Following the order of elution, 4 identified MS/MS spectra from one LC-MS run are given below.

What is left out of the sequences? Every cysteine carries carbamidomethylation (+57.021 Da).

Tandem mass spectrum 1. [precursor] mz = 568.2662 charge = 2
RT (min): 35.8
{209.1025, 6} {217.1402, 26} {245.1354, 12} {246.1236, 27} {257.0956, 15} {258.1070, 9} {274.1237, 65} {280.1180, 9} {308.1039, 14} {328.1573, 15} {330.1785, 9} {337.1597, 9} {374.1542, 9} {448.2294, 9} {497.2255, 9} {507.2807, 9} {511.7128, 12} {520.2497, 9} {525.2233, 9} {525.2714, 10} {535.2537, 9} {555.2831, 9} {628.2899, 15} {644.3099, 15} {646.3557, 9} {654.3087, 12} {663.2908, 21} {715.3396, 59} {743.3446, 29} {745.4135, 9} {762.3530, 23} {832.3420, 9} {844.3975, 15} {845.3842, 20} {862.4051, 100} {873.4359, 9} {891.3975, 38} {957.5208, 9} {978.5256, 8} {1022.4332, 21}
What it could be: {"LCFSTAQHAT": "probable"}
Modifications: only the fixed ones
Chemical formula: C48H74N14O16S
Calculated mass: 1134.5128 Da
Share of listed intensity explained: 50%
Precursor neutral mass: 1134.518 Da
Fragment matches: 862.41 is y8 | 274.12 is b2 | 715.34 is y7 | 246.12 is a2 | 1022.43 is y9 | 845.38 is y8-NH3 | 328.16 is y3 | 844.40 is y8-H2O | 308.10 is internal CF | 511.71 is y9²⁺ | 337.16 is internal AQH | 209.10 is internal HA

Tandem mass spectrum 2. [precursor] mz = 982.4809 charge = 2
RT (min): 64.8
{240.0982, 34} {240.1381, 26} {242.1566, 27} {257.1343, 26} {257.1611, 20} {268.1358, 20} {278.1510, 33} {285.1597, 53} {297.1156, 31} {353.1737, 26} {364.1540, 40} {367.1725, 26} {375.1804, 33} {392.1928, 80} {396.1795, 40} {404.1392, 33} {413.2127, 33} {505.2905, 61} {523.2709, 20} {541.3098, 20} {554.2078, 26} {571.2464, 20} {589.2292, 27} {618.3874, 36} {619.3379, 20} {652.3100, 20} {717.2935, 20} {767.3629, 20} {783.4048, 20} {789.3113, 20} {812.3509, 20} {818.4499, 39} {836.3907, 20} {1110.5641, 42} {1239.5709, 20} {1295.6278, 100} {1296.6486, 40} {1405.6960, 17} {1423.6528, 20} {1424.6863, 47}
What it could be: {"GNIQQQGQEYEALLNMK": "probable"}
Modifications: none
Chemical formula: C83H134N24O29S
Calculated mass: 1962.9469 Da
Share of listed intensity explained: 39%
Precursor neutral mass: 1962.947 Da
Fragment matches: 1295.63 is y11 | 392.19 is y3 | 285.16 is b3 | 1110.56 is y9 | 818.45 is y7 | 278.15 is y2 | 413.21 is b4 | 836.39 is b8-H2O | 257.16 is a3 | 523.27 is b5-H2O | 652.31 is b6-NH3 | 767.36 is y13-H2O²⁺ | 1405.70 is y12-H2O

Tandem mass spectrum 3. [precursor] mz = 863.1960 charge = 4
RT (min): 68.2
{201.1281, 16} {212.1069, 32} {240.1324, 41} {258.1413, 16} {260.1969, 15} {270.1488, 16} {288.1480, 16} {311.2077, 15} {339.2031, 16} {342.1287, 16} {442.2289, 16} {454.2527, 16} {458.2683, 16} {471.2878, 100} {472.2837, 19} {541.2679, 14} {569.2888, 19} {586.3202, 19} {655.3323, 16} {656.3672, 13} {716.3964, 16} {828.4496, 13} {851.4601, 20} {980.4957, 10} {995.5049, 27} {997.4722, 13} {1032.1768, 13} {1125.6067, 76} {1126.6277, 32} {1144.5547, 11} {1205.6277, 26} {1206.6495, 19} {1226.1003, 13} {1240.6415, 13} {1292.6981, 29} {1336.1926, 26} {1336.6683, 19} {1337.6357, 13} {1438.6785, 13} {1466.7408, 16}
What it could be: {"GISVTAYSPLGSPDRPWAKPEDPSLLEDPNIK": "probable"}
Modifications: none
Chemical formula: C155H241N39O50
Calculated mass: 3448.7514 Da
Share of listed intensity explained: 48%
Precursor neutral mass: 3448.755 Da
Fragment matches: 471.29 is y4 | 1125.61 is y10 | 240.13 is b3-H2O | 1336.19 is y24²⁺ | 586.32 is y5 | 569.29 is y5-NH3 | 258.14 is b3 | 655.33 is internal PSLLED | 339.20 is b4-H2O | 342.13 is internal PED | 458.27 is b5 | 1466.74 is y13 | 260.20 is y2 | 828.45 is y7 | 1240.64 is y11

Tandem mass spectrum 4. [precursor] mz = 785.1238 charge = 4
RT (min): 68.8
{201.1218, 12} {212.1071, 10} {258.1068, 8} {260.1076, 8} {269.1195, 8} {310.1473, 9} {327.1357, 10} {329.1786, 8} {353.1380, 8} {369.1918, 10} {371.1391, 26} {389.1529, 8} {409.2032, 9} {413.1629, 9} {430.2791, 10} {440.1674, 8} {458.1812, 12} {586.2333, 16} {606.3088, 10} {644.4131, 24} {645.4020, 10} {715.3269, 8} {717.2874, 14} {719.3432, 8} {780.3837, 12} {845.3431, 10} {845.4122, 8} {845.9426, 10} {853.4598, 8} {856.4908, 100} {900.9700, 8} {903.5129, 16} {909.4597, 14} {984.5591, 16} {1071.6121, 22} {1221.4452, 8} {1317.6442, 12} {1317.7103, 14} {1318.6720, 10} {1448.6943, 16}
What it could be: {"EMQSQMQETQVQIQMDMSKPDLTAALR": "probable"}
Modifications: none
Chemical formula: C128H217N37O46S4
Calculated mass: 3136.4661 Da
Share of listed intensity explained: 50%
Precursor neutral mass: 3136.466 Da
Fragment matches: 856.49 is y8 | 371.14 is b3-H2O | 644.41 is y6 | 1071.61 is y10 | 586.23 is b5-H2O | 909.46 is y16²⁺ | 780.38 is y14-NH3²⁺ | 430.28 is y4 | 845.34 is b7-H2O | 260.11 is internal MQ | 845.41 is y22³⁺ | 900.97 is y16-NH3²⁺ | 258.11 is internal QE | 389.15 is b3

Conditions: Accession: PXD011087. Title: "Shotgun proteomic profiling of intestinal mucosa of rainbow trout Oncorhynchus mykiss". Sample species: Oncorhynchus mykiss. Sample details: material: posterior intestinal mucosa; treatment: mock exposure (sterile tryptic soya broth); time: 3 days post exposure; extract: FASP tryptic digest. Protease for the digest: trypsin. The measurements were made on TripleTOF 5600.